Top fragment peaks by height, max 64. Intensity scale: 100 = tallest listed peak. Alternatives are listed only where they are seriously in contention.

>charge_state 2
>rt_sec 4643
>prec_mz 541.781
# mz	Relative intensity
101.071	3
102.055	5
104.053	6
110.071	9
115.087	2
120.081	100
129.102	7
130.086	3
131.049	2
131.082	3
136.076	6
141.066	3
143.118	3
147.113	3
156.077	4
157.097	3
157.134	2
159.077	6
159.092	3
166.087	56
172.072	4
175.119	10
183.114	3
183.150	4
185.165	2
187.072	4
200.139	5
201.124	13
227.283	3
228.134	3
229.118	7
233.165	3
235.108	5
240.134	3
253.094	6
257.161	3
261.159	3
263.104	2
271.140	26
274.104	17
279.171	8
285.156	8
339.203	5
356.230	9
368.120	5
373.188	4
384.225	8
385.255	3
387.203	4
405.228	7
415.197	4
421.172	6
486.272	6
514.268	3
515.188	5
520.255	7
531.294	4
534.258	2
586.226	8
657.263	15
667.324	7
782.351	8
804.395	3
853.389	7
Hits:
1. VGNLFSADLF [50%]
2. VGNIFSADLF [50%]
The I/L forms fit the peaks equally well.
Annotation, taking the likeliest candidate: 120.081: Imm-F, 129.102: a2, 131.082: int. SA-CO, 141.066: int. SA-H2O, 157.097: b2, 159.077: int. SA, 166.087: y1, 172.072: int. GN, 187.072: int. AD, 200.139: int. NL-CO, 201.124: int. DL-CO, 228.134: int. NL, 229.118: int. DL, 235.108: int. FS, 261.159: y2-H2O, 271.140: b3, 274.104: int. SAD, 279.171: y2, 285.156: int. GNL, 356.230: a4, 384.225: b4, 421.172: int. FSAD, 514.268: b5-NH3, 531.294: b5, 534.258: y5-H2O, 804.395: b8

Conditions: Protease: trypsin. MS/MS fragmentation: HCD.